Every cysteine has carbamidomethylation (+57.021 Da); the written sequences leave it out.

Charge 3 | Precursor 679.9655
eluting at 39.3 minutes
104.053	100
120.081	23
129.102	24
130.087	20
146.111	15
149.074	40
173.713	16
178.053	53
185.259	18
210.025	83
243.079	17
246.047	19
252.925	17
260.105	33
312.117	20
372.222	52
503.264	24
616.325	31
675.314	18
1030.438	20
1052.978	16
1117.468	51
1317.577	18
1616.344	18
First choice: MQEANFTVSSMHGDMPQK
Estimated probability: 0.90
Alternative assignments: -
Modifications: none | Chemical formula: C84H132N24O29S3 | Error: -0.4 ppm | Bond coverage: 7 of 17 | Neutral mass: 2036.875 Da | Residues the ladder does not order: M1-Q2, E3-F6, T7-V8, S10-H12, G13-D14, P16-K18
Peaks accounted for: 104.053 imm. M, 120.081 imm. F, 129.102 y1-H2O, 130.087 y1-NH3, 243.079 b2-NH3, 260.105 b2, 372.222 y3, 503.264 y4, 675.314 y6, 1030.438 y9, 1117.468 y10, 1317.577 y12

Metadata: Cleavage enzyme: trypsin. Acquired on Q Exactive with HCD.